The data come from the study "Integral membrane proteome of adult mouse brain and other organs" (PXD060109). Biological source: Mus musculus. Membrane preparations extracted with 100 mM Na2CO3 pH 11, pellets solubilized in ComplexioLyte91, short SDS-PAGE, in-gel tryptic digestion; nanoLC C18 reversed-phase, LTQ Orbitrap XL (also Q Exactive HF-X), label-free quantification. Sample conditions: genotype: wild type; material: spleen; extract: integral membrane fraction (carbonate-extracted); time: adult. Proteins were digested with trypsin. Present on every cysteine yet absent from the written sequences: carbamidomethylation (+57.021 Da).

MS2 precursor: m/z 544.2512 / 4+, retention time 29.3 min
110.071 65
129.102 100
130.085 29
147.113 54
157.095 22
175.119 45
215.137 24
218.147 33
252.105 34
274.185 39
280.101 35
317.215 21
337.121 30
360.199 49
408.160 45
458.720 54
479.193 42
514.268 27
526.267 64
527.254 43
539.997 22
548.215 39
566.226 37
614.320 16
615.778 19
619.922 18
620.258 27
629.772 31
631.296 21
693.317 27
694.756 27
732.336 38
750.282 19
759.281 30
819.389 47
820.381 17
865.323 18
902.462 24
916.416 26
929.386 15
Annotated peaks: {"y1": 147.113, "y2": 218.147, "y3": 317.215, "y8": 732.336, "y9": 819.389, "y10": 916.416, "y10^2": 458.720, "y11^2": 527.254, "b3": 280.101, "b4": 337.121, "b5": 408.160, "b6": 479.193, "b7": 566.226, "b10": 865.323, "b14^2": 629.772, "b21^2": 929.386, "b21^3": 619.922, "y1-H2O": 129.102, "y1-NH3": 130.085, "b7-H2O": 548.215, "a3": 252.105, "precursor-NH3^4": 539.997, "imm. H": 110.071, "b21^3 M+1": 620.258}
Potential peptides:
* (+27.99)-GGHGAASPSDKGAHPSGGADDVAK, tentative